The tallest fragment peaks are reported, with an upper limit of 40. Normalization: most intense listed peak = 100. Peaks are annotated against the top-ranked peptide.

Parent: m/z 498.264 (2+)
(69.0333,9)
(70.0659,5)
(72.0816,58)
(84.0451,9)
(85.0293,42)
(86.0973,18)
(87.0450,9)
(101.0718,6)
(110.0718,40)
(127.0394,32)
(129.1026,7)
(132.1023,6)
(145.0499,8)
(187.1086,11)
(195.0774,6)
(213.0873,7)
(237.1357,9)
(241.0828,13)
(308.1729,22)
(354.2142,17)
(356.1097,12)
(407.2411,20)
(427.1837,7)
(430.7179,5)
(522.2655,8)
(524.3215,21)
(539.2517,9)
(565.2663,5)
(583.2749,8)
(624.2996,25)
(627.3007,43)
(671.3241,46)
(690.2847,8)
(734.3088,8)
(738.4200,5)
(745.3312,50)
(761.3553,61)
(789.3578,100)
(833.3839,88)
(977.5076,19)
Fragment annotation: 354.21 y3, 524.32 y5, 738.42 y7, 241.08 b2-17, 356.11 b3-17, 624.30 b6-18, 761.36 b7-18, 430.72 b8-18(2+), 101.07 a1, 308.17 internal-GIH, 407.24 internal-VGIH, 72.08 imm. V, 84.05 imm. E-18, 86.10 imm. L/I, 110.07 imm. H
Proposed peptides:
1. QEDVGIHVV - highly likely, 90%
Modified residues: none; Chemical formula: C43H70N12O15; Calculated monoisotopic mass: 994.5084 Da; Intensity explained: 38%; Bond coverage: 3 of 8; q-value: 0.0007; Source protein: Regulator of nonsense transcripts 2 (UPF2, Q9HAU5); Residues: 838-846; Measured neutral mass: 994.513 Da

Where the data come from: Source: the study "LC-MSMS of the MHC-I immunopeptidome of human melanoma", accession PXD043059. The material is from Homo sapiens. Experimental condition: extract: MHC class I immunoprecipitated peptides. Prep note: protease digestion skipped. Instrument: orbitrap.